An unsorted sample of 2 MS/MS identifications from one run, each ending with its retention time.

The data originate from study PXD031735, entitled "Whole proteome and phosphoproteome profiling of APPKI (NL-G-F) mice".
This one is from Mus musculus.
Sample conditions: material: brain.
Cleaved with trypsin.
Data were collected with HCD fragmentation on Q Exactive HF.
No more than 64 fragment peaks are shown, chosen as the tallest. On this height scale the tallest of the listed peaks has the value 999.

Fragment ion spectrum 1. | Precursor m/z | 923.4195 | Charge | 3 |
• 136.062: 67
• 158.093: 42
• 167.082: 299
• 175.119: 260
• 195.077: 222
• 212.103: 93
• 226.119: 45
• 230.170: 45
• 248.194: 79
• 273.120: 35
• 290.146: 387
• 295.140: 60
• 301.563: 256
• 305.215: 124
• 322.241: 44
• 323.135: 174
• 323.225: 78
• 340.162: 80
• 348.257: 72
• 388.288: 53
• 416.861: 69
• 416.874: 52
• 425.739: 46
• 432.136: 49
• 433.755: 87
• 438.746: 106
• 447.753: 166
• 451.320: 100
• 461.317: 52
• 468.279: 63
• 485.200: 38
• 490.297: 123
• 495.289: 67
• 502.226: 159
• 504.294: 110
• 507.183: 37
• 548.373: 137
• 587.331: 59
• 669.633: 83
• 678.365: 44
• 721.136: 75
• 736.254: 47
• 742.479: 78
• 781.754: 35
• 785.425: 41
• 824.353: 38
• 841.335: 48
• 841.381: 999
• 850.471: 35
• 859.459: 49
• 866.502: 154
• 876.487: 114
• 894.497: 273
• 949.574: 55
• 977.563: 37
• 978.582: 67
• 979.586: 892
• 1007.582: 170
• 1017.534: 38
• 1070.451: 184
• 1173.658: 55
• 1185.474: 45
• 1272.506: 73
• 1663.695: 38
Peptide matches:
1. [+304.2071]-RGSTTSIPS[+79.9663]PQSDGGDPNQPDDR (99%)
Identified fragments: y1-NH3 at 158.093 | y1 at 175.119 | int. PN at 212.103 | int. PQ at 226.119 | y2-NH3 at 273.120 | y2 at 290.146 | cleaved tag at 305.215 | int. PNQ at 340.162 | b6-H2O^2 at 438.746 | b6^2 at 447.753 | b1 at 461.317 | y4-NH3 at 485.200 | b7-H2O^2 at 495.289 | y4 at 502.226 | b7^2 at 504.294 | b9-H3PO4^2 at 587.331 | y7-NH3 at 824.353 | y7 at 841.381 | a6 at 866.502 | b6-H2O at 876.487 | b6 at 894.497 | a7 at 979.586 | b7 at 1007.582 | y10 at 1070.451 | b9-H3PO4 at 1173.658 | y11 at 1185.474 | y12 at 1272.506 | y16-H3PO4 at 1663.695
tR = 23.4 min

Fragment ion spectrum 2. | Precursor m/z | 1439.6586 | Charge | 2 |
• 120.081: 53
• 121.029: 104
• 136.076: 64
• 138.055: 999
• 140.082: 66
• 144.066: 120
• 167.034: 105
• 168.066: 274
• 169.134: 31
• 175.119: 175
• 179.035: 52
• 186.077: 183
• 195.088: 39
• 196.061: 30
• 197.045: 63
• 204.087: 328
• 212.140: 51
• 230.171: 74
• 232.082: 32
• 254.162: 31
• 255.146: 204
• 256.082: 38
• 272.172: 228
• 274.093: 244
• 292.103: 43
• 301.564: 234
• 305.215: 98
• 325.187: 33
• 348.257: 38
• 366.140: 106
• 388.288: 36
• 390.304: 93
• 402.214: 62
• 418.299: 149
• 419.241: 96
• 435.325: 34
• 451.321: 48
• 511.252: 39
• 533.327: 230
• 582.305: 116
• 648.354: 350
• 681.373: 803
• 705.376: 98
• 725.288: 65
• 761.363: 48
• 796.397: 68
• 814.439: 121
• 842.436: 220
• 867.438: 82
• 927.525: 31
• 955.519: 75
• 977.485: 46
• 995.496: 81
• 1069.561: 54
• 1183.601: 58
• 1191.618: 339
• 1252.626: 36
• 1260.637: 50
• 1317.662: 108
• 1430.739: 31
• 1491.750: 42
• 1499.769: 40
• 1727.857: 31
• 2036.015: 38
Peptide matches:
1. [+304.2071]-LDDGHLNNS[+79.9663]LGS[+79.9663]PVQADVYFPR (99%)
Identified fragments: imm. F at 120.081 | imm. Y at 136.076 | y1 at 175.119 | int. GH at 195.088 | y2-H2O at 254.162 | y2-NH3 at 255.146 | y2 at 272.172 | cleaved tag at 305.215 | int. PVQ at 325.187 | a1 at 390.304 | y3-NH3 at 402.214 | b1 at 418.299 | y3 at 419.241 | int. PVQAD at 511.252 | b2 at 533.327 | y4 at 582.305 | b3 at 648.354 | y5 at 681.373 | b4 at 705.376 | y6 at 796.397 | a5 at 814.439 | b5 at 842.436 | y7 at 867.438 | a6 at 927.525 | b6 at 955.519 | y8-H2O at 977.485 | y8 at 995.496 | b7 at 1069.561 | b8 at 1183.601 | y10 at 1191.618 | b9-H3PO4 at 1252.626 | y11-H3PO4 at 1260.637 | y12-H3PO4 at 1317.662 | y13-H3PO4 at 1430.739
tR = 118.7 min